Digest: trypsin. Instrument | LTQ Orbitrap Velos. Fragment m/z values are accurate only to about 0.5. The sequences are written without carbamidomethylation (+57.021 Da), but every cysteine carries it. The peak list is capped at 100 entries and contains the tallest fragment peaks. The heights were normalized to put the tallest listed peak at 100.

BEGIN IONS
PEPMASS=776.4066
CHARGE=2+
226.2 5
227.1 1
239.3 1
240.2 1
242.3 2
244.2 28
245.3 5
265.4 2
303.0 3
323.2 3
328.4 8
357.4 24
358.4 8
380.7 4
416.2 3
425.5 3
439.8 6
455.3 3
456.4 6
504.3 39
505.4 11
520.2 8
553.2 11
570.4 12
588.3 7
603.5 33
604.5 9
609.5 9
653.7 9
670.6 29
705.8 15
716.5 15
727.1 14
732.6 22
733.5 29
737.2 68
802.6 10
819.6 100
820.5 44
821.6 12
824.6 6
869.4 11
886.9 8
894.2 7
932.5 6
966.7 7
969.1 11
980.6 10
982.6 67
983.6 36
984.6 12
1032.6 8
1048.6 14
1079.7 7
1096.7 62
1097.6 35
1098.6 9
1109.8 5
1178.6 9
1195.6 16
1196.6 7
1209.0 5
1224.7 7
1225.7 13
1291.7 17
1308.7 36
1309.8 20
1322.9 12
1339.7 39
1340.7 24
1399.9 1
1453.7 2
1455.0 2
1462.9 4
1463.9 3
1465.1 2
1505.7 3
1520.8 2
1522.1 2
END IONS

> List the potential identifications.
VLDQNYSEVFLPK
Confidence: very strong

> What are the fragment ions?
226.2 y2-H2O | 244.2 y2 | 328.4 b3 | 357.4 y3 | 358.4 y3 iso1 | 456.4 b4 | 504.3 y4 | 505.4 y4 iso1 | 553.2 b5-NH3 | 570.4 b5 | 603.5 y5 | 604.5 y5 iso1 | 670.6 y11(2+) | 716.5 b6-NH3 | 727.1 y12(2+) | 732.6 y6 | 733.5 b6 | 802.6 y7-NH3 or b7-H2O | 819.6 y7 | 932.5 b8-NH3 | 982.6 y8 | 983.6 y8 iso1 | 1048.6 b9 | 1079.7 y9-NH3 | 1096.7 y9 | 1097.6 y9 iso1 | 1178.6 b10-NH3 | 1195.6 b10 | 1196.6 b10 iso1 | 1224.7 y10 | 1291.7 b11-NH3 | 1308.7 b11 | 1309.8 b11 iso1 | 1339.7 y11 | 1340.7 y11 iso1

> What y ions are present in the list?
y2, y3, y4, y5, y6, y7, y8, y9, y10, y11 and y12.

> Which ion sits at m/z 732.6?
m/z 732.6: y6, the last 6 residues (EVFLPK), charge 1+.